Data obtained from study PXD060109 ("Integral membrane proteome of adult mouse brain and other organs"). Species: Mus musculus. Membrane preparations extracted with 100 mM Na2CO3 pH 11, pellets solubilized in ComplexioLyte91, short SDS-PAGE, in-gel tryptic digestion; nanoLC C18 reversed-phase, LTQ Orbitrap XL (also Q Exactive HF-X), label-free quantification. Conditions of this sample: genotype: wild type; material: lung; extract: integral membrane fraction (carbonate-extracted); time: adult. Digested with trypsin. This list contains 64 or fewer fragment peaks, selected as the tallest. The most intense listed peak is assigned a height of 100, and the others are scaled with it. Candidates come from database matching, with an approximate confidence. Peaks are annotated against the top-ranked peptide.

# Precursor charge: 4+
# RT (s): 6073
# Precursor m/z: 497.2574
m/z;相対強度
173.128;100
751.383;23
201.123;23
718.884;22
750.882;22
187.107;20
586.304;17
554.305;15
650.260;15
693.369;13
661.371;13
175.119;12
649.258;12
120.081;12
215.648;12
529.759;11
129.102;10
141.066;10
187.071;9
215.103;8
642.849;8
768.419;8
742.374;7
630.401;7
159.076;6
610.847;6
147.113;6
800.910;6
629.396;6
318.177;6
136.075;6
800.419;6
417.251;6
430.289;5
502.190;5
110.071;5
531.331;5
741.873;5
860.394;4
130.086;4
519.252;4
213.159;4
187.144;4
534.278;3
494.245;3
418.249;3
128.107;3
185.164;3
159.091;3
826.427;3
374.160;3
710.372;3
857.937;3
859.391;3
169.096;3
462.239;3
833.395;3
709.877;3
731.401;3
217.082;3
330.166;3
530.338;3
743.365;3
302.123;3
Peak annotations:
- 110.071: immonium H
- 159.076: internal AD-CO
- 173.128: a2
- 175.119: y1
- 187.071: internal AD
- 187.107: internal DV-CO
- 201.123: b2
- 215.103: internal DV
- 215.648: y3^2+
- 217.082: internal DT
- 330.166: internal DTI
- 430.289: y3
- 494.245: y8^2+
- 529.759: y9^2+
- 554.305: y10-CH4SO^2+
- 586.304: y10^2+
- 610.847: y11-CH4SO^2+
- 642.849: y11^2+
- 661.371: y12-CH4SO^2+
- 693.369: y12^2+
- 718.884: y13-CH4SO^2+
- 741.873: y13-H2O^2+
- 742.374: y13-NH3^2+
- 750.882: y13^2+
- 751.383: y13^2+ iso1
- 768.419: y14-CH4SO^2+
- 800.419: y14^2+
- 833.395: y7-NH3
- 857.937: y15^2+
Plausible peptides: {"SLADVDTILAHTM(+15.99)GDVRR": 0.99}
Theoretical neutral mass: 1985.0000 Da
Precursor error: +0.2 ppm
Bond coverage: 11 of 17
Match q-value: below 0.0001
Source protein: Laminin subunit beta-2 (Lamb2, Q61292)
Taxon: Mus musculus
Measured neutral mass: 1985.000 Da
Another precursor seems to contribute: DRDDFPIVLVGNK/3 at m/z 496.60, with y1 147.113, y3 318.177, b4 502.190, y6 629.396, b5 649.258, b7 859.391